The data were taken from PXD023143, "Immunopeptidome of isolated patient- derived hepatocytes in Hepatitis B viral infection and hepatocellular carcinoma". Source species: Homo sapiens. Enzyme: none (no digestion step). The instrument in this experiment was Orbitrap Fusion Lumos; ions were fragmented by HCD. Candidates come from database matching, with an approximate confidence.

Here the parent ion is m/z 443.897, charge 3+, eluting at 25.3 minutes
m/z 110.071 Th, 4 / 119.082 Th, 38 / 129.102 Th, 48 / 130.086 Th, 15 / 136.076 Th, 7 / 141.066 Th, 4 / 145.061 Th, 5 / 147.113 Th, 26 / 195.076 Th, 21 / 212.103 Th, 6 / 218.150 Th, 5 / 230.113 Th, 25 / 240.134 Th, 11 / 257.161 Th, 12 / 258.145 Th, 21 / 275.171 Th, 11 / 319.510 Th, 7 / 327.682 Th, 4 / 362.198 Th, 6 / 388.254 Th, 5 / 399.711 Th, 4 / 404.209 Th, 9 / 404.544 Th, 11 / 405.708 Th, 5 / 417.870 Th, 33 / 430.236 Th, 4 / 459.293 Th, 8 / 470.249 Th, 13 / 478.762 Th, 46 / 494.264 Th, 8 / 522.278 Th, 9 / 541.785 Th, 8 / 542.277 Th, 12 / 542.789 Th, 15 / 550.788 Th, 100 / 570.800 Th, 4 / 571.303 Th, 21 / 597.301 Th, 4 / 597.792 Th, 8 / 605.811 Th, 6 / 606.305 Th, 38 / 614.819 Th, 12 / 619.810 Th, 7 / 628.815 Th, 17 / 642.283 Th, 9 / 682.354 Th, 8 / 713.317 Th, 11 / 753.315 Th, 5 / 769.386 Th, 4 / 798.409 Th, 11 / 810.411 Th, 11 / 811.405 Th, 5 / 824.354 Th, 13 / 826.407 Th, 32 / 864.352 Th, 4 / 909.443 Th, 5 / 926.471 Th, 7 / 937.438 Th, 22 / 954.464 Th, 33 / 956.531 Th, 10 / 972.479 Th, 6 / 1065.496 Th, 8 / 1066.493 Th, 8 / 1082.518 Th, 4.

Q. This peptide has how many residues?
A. Residues: 12.

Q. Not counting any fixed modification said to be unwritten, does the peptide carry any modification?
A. No reportable modification.

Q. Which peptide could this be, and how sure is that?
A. TQGSPERDALQK
P(correct): 0.99

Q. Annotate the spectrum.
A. 129.102: y1-H2O; 130.086: y1-NH3; 145.061: int. GS; 147.113: y1; 212.103: b2-H2O; 230.113: b2; 257.161: y2-H2O; 258.145: y2-NH3; 275.171: y2; 388.254: y3; 430.236: y7^2; 459.293: y4; 470.249: y8-NH3^2; 478.762: y8^2; 522.278: y9^2; 541.785: y10-H2O^2; 542.277: y10-NH3^2; 550.788: y10^2; 605.811: y11-H2O^2; 606.305: y11-NH3^2; 614.819: y11^2; 682.354: int. PERDAL

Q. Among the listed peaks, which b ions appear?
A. b2.